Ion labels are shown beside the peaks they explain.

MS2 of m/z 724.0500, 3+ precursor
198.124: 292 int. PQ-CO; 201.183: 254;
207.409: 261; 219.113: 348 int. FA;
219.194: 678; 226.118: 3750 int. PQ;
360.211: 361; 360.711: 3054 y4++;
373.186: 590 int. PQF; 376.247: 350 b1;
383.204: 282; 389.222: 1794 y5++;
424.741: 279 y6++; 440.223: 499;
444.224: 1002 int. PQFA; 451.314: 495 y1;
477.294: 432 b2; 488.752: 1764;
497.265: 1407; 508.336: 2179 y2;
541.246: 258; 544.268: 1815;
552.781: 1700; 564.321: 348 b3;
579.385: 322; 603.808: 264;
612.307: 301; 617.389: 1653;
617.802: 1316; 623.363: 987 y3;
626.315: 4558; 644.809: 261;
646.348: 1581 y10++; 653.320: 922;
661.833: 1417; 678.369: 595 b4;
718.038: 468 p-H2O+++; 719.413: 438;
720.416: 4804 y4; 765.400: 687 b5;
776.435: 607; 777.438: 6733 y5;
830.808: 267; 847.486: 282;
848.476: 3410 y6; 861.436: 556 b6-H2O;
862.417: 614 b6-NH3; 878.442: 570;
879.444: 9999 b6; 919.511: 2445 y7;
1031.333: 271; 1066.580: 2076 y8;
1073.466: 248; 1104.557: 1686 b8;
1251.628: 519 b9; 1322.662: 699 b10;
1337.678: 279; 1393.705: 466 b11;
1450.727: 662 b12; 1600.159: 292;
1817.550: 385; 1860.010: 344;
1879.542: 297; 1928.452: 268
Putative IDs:
- [+304.2054]-ATSNSNPQFAAGPDGK[+304.2054] - 99%
Elemental formula: C79[13C]14H148N26[15N]2O31
Backbone bonds with an ion: 14 of 15
Measured neutral mass: 2169.128 Da

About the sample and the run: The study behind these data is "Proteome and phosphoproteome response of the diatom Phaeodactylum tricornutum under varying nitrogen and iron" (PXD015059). Source species: Phaeodactylum tricornutum. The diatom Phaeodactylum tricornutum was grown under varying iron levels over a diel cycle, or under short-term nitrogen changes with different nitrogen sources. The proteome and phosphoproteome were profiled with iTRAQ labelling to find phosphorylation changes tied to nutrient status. Sample conditions: material: cells; fraction: fraction 1. Source instrument: LTQ Orbitrap Velos.